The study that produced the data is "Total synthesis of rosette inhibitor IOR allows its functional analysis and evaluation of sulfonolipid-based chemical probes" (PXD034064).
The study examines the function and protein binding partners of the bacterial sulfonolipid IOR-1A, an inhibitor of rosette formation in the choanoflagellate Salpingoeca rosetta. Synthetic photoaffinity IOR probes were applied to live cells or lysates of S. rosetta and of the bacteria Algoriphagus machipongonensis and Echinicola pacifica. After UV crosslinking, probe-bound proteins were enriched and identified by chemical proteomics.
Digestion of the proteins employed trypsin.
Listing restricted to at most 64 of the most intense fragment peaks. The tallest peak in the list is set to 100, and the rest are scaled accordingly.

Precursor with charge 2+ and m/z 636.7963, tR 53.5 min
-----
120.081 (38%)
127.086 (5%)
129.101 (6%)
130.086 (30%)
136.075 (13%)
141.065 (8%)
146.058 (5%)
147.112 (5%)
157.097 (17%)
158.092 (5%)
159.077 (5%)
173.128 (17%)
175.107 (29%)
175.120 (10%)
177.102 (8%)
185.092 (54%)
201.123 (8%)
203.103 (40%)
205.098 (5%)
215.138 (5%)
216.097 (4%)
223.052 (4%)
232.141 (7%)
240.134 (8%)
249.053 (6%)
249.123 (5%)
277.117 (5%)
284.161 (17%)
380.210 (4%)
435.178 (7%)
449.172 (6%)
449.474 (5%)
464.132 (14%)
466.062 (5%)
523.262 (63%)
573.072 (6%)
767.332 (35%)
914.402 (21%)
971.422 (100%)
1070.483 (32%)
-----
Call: TTVGFEDSGFGR
P(correct): 0.99
Also possible: none
PTMs: none
Theoretical neutral mass: 1271.5782 Da
Precursor error: -0.1 ppm
Bonds covered: 7 of 11
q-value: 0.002
Protein match: ubiquitinyl hydrolase 1 (PTSG_12872, F2UMB7)
Location: 4467-4478
Species: Salpingoeca rosetta
Precursor neutral mass: 1271.578 Da
Fragment annotation: imm F at 120.081, int(VG-CO) at 129.101, int(VG) at 157.097, y1-NH3 at 158.092, int(TV-CO) at 173.128, a2 at 175.107, y1 at 175.120, int(GF-CO) at 177.102, b2-H2O at 185.092, int(TV) at 201.123, b2 at 203.103, int(GF) at 205.098, y2 at 232.141, int(FE-CO) at 249.123, int(FE) at 277.117, b3-H2O at 284.161, y5 at 523.262, y7 at 767.332, y8 at 914.402, y9 at 971.422, y10 at 1070.483